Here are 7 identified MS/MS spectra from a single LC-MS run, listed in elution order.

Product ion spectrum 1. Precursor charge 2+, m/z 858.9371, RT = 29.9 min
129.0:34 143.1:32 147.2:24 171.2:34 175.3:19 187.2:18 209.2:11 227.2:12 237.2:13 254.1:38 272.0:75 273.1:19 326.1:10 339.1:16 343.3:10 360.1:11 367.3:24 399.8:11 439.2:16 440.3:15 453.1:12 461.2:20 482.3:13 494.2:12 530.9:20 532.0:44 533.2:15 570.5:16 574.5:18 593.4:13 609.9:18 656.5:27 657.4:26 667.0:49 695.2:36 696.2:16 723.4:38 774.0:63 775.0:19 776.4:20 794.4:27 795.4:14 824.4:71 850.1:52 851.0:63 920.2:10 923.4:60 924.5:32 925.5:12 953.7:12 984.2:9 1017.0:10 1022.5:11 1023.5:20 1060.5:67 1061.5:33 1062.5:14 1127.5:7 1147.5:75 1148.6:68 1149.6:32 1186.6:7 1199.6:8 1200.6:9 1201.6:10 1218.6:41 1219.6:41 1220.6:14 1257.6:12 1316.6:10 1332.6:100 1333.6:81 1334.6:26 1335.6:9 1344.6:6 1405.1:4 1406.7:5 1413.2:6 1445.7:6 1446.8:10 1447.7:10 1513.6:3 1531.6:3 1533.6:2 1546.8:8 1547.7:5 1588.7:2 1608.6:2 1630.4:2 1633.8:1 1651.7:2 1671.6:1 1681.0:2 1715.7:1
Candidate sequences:
#1 GITINASHVEYATANR (almost certain)
Calculated monoisotopic mass: 1715.8591 Da
Bond coverage: 13 of 15
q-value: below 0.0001
Taxon: Xenopus laevis
Precursor neutral mass: 1715.860 Da
What each peak is: a_2 = 143.1; b_2 = 171.2; y_1 = 175.3; b_3-18 = 254.1; b_3 = 272.0; y_3 = 360.1; b_4-18 = 367.3; y_4 = 461.2; b_5-17 = 482.3; y_9(2+) = 530.9; y_10(2+) = 574.5; b_11(2+) = 593.4; y_11(2+) = 609.9; y_12(2+) = 667.0; y_6 = 695.2; y_6 isotope = 696.2; y_13(2+) = 723.4; y_14(2+) = 774.0; b_8-18 = 776.4; b_8 = 794.4; b_8 isotope = 795.4; y_7 = 824.4; precursor-18(2+) = 850.1; y_8 = 923.4; y_8 isotope = 924.5; b_10 = 1022.5; y_9 = 1060.5; y_9 isotope = 1061.5; y_10 = 1147.5; y_10 isotope = 1148.6; y_11-18 = 1200.6; y_11-17 = 1201.6; y_11 = 1218.6; y_12 = 1332.6; y_12 isotope = 1333.6; y_13 = 1445.7; y_14 = 1546.8; y_14 isotope = 1547.7

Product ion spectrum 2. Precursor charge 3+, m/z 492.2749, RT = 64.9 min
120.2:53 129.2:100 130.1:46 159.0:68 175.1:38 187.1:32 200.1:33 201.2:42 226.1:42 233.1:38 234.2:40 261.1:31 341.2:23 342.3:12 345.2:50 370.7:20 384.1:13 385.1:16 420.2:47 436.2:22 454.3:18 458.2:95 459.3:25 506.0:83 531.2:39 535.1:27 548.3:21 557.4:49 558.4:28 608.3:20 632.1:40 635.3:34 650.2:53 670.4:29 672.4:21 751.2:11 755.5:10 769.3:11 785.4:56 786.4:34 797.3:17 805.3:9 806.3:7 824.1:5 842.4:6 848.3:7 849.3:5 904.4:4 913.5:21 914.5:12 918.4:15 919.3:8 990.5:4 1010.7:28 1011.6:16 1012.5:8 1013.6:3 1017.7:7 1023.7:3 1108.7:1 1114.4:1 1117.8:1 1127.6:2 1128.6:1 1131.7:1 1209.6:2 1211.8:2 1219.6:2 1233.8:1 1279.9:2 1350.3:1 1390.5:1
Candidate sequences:
#1 MEGFPKDIVILGR (almost certain)
Calculated monoisotopic mass: 1473.8014 Da
Bond coverage: 10 of 12
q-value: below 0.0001
Precursor neutral mass: 1473.803 Da
What each peak is: imm. F = 120.2; y_1 = 175.1; a_2 = 233.1; b_2 = 261.1; y_3 = 345.2; y_4 = 458.2; y_4 isotope = 459.3; y_9(2+) = 506.0; y_5 = 557.4; y_11(2+) = 608.3; y_6 = 670.4; y_12(2+) = 672.4; y_7 = 785.4; y_7 isotope = 786.4; b_7 = 805.3; y_8 = 913.5; y_8 isotope = 914.5; b_8 = 918.4; b_8 isotope = 919.3; y_9 = 1010.7; y_9 isotope = 1011.6; b_9 = 1017.7

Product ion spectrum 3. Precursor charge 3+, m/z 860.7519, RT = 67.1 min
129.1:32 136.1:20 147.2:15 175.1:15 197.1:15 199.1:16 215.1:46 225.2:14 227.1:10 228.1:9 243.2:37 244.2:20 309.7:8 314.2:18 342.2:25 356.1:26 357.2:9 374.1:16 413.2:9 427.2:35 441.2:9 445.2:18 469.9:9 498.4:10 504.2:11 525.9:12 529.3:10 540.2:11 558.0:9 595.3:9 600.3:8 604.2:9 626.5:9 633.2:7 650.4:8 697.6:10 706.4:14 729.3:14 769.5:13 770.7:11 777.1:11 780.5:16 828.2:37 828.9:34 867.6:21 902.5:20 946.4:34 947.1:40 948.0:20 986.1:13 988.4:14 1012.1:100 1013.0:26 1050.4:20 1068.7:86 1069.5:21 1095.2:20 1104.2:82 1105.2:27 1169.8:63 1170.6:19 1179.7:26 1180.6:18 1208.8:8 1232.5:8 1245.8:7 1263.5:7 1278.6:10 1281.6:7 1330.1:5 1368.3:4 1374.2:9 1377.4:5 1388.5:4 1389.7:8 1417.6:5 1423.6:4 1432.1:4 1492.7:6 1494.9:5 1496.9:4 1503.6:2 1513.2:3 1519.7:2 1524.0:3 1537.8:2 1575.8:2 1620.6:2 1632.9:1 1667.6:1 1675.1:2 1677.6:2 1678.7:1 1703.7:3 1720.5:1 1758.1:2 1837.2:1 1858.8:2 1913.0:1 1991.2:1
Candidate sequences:
#1 ELMALMSALRDGELSEQSDSNRK (almost certain)
Calculated monoisotopic mass: 2579.2320 Da
Bond coverage: 11 of 22
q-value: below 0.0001
Taxon: Xenopus laevis
Precursor neutral mass: 2579.234 Da
What each peak is: y_1-18 = 129.1; y_1 = 147.2; a_2 = 215.1; b_2-18 = 225.2; b_2 = 243.2; b_3-18 = 356.1; b_3-18 isotope = 357.2; b_3 = 374.1; b_4-18 = 427.2; b_4 = 445.2; y_4 = 504.2; y_9(2+) = 525.9; b_5-18 = 540.2; y_6 = 706.4; y_15(2+) = 867.6; y_17(2+) = 946.4; y_18(2+) = 1012.1; y_9 = 1050.4; y_19(2+) = 1068.7; y_20-18(2+) = 1095.2; y_20(2+) = 1104.2; y_21(2+) = 1169.8; b_22-18(2+) = 1208.8; b_13 = 1417.6

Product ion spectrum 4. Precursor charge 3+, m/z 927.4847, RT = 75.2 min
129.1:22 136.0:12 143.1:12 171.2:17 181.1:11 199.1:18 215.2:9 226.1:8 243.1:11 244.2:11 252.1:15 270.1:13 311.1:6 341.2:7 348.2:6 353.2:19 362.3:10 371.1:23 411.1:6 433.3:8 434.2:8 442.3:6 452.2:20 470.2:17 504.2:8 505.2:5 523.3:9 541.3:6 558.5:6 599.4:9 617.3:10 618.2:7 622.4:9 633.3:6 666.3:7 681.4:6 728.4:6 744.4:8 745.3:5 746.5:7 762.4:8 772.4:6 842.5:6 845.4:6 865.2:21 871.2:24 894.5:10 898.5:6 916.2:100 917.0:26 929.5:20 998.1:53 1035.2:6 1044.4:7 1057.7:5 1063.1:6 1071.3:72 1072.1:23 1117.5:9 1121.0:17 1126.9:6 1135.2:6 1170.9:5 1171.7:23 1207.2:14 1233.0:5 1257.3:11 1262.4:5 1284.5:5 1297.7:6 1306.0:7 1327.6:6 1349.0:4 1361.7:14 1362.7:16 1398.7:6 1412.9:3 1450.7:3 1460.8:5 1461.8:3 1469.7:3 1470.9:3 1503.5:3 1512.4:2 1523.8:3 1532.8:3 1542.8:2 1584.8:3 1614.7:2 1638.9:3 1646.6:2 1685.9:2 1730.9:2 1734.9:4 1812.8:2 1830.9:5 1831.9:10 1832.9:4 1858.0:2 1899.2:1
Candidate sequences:
#1 AVPTATVFYPSDAVSTEKAVELAANTK (almost certain)
Calculated monoisotopic mass: 2779.4280 Da
Bond coverage: 14 of 26
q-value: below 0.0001
Precursor neutral mass: 2779.432 Da
What each peak is: y_1-18 = 129.1; imm. Y = 136.0; a_2 = 143.1; b_2 = 171.2; a_4 = 341.2; y_3 = 362.3; y_4 = 433.3; y_5 = 504.2; b_6 = 541.3; y_6-18 = 599.4; y_6 = 617.3; b_7-18 = 622.4; y_13(2+) = 681.4; y_7-18 = 728.4; y_7 = 746.5; y_8 = 845.4; y_25(3+) = 871.2; y_9-18 = 898.5; y_18(2+) = 916.2; y_10 = 1044.4; y_20(2+) = 1071.3; y_21(2+) = 1121.0; y_24(2+) = 1257.3; y_25(2+) = 1306.0; y_13 = 1361.7; y_14 = 1460.8; y_14 isotope = 1461.8; y_18 = 1830.9

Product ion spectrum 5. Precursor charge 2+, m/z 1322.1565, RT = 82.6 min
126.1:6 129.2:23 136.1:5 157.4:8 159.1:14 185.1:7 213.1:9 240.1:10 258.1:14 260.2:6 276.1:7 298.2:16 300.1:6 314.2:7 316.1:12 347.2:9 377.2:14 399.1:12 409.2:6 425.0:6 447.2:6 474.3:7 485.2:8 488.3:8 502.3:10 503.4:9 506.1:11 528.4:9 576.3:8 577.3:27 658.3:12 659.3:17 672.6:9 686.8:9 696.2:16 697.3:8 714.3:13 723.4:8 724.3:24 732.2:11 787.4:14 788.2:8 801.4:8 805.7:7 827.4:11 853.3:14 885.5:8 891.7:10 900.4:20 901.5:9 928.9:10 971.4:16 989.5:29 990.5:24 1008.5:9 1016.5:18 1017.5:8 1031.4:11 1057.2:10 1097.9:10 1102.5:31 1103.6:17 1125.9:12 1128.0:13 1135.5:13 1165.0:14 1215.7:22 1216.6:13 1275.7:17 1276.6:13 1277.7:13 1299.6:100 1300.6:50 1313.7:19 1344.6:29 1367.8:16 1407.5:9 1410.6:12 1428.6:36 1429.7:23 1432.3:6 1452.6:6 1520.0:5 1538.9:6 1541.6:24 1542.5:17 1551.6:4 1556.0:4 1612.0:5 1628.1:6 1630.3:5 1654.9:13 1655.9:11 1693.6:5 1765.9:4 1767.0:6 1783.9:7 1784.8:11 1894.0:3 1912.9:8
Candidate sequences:
#1 TTIWTEKELLEPSVYEFAETEK (almost certain)
Calculated monoisotopic mass: 2642.3003 Da
Bond coverage: 14 of 21
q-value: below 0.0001
Taxon: Xenopus laevis
Precursor neutral mass: 2642.298 Da
What each peak is: y_1-18 = 129.2; imm. Y = 136.1; imm. W = 159.1; b_2-18 = 185.1; y_2-18 = 258.1; y_2 = 276.1; b_3-18 = 298.2; b_3 = 316.1; y_3 = 377.2; a_4 = 474.3; y_4-18 = 488.3; b_4 = 502.3; y_4 = 506.1; y_5 = 577.3; b_6-18 = 714.3; y_6 = 724.3; y_7 = 853.3; b_8-18 = 971.4; b_8 = 989.5; y_8 = 1016.5; y_8 isotope = 1017.5; b_9 = 1102.5; b_9 isotope = 1103.6; y_19(2+) = 1165.0; b_10 = 1215.7; b_10 isotope = 1216.6; y_11 = 1299.6; y_11 isotope = 1300.6; b_11 = 1344.6; y_12 = 1428.6; y_12 isotope = 1429.7; y_14 = 1654.9; y_14 isotope = 1655.9; y_15-18 = 1765.9; y_15 = 1783.9; y_16-18 = 1894.0

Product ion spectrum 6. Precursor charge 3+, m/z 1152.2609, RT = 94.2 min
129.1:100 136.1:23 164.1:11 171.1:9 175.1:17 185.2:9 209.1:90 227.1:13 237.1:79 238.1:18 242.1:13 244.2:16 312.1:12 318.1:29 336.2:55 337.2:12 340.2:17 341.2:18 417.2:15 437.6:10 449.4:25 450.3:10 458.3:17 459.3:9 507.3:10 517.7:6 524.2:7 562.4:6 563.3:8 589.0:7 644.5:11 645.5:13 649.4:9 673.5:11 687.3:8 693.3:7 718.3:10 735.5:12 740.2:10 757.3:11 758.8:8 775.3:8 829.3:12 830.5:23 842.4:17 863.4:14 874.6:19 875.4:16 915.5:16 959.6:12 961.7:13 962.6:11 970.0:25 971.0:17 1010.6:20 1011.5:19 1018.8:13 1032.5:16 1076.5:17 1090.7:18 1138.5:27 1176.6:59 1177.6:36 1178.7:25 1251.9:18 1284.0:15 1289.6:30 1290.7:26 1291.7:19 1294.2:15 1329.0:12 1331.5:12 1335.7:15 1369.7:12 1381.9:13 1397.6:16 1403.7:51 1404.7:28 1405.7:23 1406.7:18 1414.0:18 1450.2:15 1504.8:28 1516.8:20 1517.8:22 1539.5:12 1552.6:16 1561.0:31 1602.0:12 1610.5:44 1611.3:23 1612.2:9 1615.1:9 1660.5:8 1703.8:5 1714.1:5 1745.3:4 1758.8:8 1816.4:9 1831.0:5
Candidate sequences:
#1 HVVLGTQQFKPNEFANQINLSMENAWGILR (almost certain)
Calculated monoisotopic mass: 3453.7616 Da
Bond coverage: 16 of 29
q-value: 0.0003
Taxon: Xenopus laevis
Precursor neutral mass: 3453.761 Da
What each peak is: y_1 = 175.1; a_2 = 209.1; b_2 = 237.1; b_3-18 = 318.1; b_3 = 336.2; b_4 = 449.4; b_4 isotope = 450.3; y_4 = 458.3; y_10(2+) = 589.0; y_5 = 644.5; y_11(2+) = 645.5; y_12-18(2+) = 693.3; b_7 = 735.5; b_8 = 863.4; y_16(2+) = 915.5; b_17(2+) = 970.0; b_9 = 1010.6; b_10 = 1138.5; y_10 = 1176.6; y_10 isotope = 1177.6; y_11 = 1289.6; y_11 isotope = 1290.7; y_12 = 1403.7; y_12 isotope = 1404.7; y_13 = 1516.8; y_13 isotope = 1517.8; y_15 = 1758.8

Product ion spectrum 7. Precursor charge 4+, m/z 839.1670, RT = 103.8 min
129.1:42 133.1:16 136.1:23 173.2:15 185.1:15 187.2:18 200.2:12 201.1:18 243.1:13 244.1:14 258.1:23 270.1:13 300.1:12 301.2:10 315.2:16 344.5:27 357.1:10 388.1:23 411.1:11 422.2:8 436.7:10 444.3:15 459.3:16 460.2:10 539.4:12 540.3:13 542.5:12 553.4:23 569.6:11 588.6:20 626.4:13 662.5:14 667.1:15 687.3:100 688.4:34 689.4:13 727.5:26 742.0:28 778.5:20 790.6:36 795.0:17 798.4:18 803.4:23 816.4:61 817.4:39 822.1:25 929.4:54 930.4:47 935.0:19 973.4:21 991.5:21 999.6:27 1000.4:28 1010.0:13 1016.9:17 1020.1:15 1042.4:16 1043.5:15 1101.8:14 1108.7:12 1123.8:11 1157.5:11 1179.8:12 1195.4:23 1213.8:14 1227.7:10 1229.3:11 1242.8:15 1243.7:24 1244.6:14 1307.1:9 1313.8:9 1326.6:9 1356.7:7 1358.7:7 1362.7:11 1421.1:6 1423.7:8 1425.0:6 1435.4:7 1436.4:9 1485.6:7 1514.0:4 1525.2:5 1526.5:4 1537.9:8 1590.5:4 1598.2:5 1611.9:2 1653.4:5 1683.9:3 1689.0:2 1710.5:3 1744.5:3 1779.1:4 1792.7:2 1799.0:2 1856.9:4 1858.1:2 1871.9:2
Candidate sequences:
#1 EGISQEALHTQMQTSVQEISNLIEPMAAAAR (highly likely)
Calculated monoisotopic mass: 3352.6391 Da
Bond coverage: 14 of 30
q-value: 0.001
Precursor neutral mass: 3352.639 Da
What each peak is: b_2 = 187.2; b_3 = 300.1; y_4 = 388.1; y_5 = 459.3; y_7 = 687.3; y_7 isotope = 688.4; b_13(2+) = 727.5; y_15-18(2+) or y_8-18 = 798.4; y_8 = 816.4; y_8 isotope = 817.4; y_9 = 929.4; b_17(2+) = 935.0; b_18(2+) = 999.6; y_10 = 1042.4; y_22(2+) = 1195.4; y_12 = 1243.7; y_12 isotope = 1244.6; y_13 = 1356.7; b_30(2+) = 1590.5

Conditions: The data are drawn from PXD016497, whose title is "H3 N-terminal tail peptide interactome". Species of origin: Xenopus laevis. Enzyme: trypsin. Instrument = Orbitrap Fusion; fragmentation = HCD. Fragment m/z values are accurate only to about 0.5.